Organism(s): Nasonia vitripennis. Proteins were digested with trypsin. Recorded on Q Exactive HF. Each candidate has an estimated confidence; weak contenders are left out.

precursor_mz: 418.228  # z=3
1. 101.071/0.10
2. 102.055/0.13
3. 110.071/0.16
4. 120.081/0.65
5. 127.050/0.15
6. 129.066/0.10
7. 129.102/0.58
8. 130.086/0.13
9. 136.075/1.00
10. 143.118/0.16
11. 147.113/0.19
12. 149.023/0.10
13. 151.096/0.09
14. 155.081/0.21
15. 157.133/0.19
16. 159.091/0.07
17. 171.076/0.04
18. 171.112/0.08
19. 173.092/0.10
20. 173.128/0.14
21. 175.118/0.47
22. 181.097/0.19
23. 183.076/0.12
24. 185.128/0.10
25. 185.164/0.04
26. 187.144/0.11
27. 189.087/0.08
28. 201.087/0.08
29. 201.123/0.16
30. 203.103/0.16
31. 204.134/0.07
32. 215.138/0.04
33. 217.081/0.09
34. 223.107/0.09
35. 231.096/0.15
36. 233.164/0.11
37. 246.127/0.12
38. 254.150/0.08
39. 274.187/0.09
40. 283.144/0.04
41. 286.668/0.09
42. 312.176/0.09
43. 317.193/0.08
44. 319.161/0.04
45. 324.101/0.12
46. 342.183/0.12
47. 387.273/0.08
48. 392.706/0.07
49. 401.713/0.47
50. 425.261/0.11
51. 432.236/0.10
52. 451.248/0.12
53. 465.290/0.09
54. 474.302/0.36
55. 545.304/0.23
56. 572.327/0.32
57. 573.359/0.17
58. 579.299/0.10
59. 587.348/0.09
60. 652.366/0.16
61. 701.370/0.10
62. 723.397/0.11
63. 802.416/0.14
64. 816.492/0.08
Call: YC(+57.02)IDKVSLVR, 0.99
Modified residues: carbamidomethylation on C2
Elemental formula: C55H93N15O16S
Monoisotopic mass: 1251.6645 Da
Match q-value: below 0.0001
From protein: Uncharacterized protein (A0A7M7LJE6)
Species: Nasonia vitripennis
Neutral mass: 1251.662 Da
Fragment ions: 136.08: imm Y, 175.12: y1+, 474.30: y4+, 545.30: y9++, 324.10: b2+, 274.19: y2+, 465.29: y8++, 387.27: y3+, 816.49: y7+